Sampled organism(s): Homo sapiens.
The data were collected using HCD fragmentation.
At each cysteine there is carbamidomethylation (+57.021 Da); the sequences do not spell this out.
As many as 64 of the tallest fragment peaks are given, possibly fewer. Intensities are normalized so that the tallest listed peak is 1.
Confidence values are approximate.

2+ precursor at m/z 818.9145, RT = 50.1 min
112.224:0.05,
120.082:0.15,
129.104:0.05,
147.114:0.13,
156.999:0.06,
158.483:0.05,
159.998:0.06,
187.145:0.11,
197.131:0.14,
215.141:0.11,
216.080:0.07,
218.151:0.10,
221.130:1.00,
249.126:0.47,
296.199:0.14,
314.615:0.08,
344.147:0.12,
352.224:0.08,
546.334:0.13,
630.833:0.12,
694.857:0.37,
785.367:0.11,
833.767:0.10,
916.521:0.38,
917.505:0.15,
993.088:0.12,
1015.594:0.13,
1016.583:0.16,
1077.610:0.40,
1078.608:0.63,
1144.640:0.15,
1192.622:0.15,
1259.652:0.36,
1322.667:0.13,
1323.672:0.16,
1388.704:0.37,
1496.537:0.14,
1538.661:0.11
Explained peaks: 147.114 = y1 +K | 218.151 = y2 +A | 546.334 = y5 +KEA | 916.521 = y8 +EQI | 1015.594 = y9 +V | 1144.640 = y10 +E | 1259.652 = y11 +D | 1388.704 = y12 +E | 694.857 = y12²⁺ | 249.126 = b2 +TF | 129.104 = y1-H2O | 221.130 = a2 | 344.147 = internal DEV | 120.082 = Imm-F
Proposed peptide: TFEDEVEQIKEAAK [99%]
Molecular formula: C71H113N17O27; Error: +9.3 ppm; Matched intensity: 53%; Precursor neutral mass: 1635.814 Da